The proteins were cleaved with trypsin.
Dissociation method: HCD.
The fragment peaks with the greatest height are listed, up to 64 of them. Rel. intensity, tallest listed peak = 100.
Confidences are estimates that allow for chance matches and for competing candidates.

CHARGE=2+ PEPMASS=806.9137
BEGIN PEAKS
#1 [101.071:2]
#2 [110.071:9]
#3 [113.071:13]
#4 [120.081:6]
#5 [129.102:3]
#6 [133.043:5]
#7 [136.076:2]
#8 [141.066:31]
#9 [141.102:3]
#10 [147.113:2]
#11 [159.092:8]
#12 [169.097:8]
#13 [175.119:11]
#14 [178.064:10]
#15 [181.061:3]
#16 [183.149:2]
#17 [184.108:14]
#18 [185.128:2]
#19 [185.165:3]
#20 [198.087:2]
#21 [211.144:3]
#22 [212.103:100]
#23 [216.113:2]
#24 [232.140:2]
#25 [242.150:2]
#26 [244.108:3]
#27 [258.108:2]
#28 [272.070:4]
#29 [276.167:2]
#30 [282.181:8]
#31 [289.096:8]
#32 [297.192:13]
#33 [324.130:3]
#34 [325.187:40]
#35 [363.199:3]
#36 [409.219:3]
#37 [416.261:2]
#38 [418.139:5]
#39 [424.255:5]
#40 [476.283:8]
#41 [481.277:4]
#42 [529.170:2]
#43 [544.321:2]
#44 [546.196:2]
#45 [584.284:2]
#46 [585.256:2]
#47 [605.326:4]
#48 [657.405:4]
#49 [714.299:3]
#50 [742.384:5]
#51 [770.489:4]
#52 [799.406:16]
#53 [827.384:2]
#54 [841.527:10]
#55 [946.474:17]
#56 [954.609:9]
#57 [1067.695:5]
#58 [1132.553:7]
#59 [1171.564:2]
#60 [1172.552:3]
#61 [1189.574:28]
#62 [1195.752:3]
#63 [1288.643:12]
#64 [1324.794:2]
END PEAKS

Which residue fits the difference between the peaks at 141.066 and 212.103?
Measured gap 71.037 versus residue mass 71.037: a match to alanine (A).

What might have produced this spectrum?
[+43.0058]-PALVGWFGHELSTR
Certainty: 99%

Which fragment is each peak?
{"y1+": 175.119, "y2+": 276.167, "y3+": 363.199, "y4+": 476.283, "y5+": 605.326, "y6+": 742.384, "y7+": 799.406, "y8+": 946.474, "y9+": 1132.553, "y10+": 1189.574, "y11+": 1288.643, "b1+": 141.066, "b2+": 212.103, "b3+": 325.187, "b4+": 424.255, "b5+": 481.277, "y10-H2O+": 1171.564, "y10-NH3+": 1172.552, "a1+": 113.071, "a2+": 184.108, "a3+": 297.192, "int AL": 185.128, "int GW-CO": 216.113, "int GW": 244.108, "int GHE": 324.130, "immonium H": 110.071, "immonium F": 120.081, "immonium W": 159.092}